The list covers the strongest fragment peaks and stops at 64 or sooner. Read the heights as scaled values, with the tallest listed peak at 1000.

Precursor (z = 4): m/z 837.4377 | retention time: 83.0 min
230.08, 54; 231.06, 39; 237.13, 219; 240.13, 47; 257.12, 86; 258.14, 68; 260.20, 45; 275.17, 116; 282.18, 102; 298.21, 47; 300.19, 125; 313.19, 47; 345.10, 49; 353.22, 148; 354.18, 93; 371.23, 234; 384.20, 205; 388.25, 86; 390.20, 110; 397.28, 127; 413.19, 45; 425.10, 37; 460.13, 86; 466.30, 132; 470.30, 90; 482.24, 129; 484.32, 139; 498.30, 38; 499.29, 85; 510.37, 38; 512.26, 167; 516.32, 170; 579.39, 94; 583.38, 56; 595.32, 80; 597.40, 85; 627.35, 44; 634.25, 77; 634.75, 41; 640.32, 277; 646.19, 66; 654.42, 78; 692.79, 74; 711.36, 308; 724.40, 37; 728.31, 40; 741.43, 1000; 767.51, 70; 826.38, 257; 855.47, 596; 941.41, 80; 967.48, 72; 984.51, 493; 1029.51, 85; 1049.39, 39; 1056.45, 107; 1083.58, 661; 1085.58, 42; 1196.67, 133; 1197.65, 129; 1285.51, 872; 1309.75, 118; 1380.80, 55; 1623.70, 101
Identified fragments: 260.20: y2, 388.25: y3, 516.32: y4, 741.43: y6, 855.47: y7, 984.51: y8, 1083.58: y9, 1196.67: y10, 1309.75: y11, 1380.80: y12, 237.13: b2, 384.20: b3, 512.26: b4, 640.32: b5, 711.36: b6, 826.38: b7, 941.41: b8, 1056.45: b9, 1285.51: b11, 692.79: b12++, 728.31: b13++, 371.23: y3-NH3, 498.30: y4-H2O, 499.29: y4-NH3, 627.35: y5-NH3, 724.40: y6-NH3, 967.48: y8-NH3, 634.25: b11-H2O++, 634.75: b11-NH3++, 1623.70: b15-H2O, 230.08: int(DN), 231.06: int(DD), 240.13: int(AVS-H2O), 257.12: int(QQ), 258.14: int(AVS), 282.18: int(VSL-H2O), 298.21: int(IAL), 300.19: int(VSL), 345.10: int(DDN), 354.18: int(PQQ), 397.28: int(LVIA), 413.19: int(HFQ), 460.13: int(DDDN), 482.24: int(PQQQ), 595.32: int(PQQQL)
First choice: VHFQQADDDNDVAVSLVIALIVENPQQQLK
Assignment confidence: 0.99
PTMs: none; Bond coverage: 21 of 29; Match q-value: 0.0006; Stretches of unproven order: V1-H2, N10-D11, V14-I18, P25-Q26, L29-K30

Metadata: Proteins were subjected to digestion with trypsin.